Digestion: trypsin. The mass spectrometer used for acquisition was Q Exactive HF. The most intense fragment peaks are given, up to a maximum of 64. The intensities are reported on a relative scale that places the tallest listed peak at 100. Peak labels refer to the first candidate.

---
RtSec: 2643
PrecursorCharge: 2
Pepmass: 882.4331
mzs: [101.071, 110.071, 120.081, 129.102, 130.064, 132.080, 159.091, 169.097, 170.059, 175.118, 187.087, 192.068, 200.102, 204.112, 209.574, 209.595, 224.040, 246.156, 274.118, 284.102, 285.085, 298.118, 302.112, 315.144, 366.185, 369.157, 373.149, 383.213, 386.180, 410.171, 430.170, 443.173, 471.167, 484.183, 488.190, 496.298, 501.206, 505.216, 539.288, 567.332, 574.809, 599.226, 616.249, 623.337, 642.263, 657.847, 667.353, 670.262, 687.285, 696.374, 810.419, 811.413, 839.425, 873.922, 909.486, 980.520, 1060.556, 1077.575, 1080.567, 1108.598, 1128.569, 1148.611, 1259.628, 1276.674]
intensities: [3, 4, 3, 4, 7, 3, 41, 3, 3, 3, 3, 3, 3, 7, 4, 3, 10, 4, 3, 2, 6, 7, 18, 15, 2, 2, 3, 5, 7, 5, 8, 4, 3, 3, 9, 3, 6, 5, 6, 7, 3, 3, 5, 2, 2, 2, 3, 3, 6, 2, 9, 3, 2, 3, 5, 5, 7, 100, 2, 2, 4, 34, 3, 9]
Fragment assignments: y1 +R (175.118), y2 +A (246.156), y3 +H (383.213), y4 +L (496.298), y5 +A (567.332), y6 +E (696.374), y7 +N (810.419), y8 +V (909.486), y9 +A (980.520), y10 +P (1077.575), y10^2 (539.288), y11 +A (1148.611), y11^2 (574.809), y12 +Q (1276.674), b2 +WD (302.112), b3 +W (488.190), b4 +Q (616.249), b5 +A (687.285), y3-17 (366.185), y10-17 (1060.556), b2-18 (284.102), b4-17 (599.226), b5-17 (670.262), a2 (274.118), precursor-17^2 (873.922), int AP (169.097), int QA (200.102), int WQ (315.144), int WQA (386.180), int DWQ (430.170), int DWQA (501.206), imm(Q) (101.071), imm(H) (110.071), imm(W) (159.091)
Peptide call: WDWQAPAVNEALHAR, probability 0.99
Elemental formula: C80H114N24O22
Error: -1.3 ppm
Observed mass: 1762.852 Da
Residues the ladder does not order: W1-D2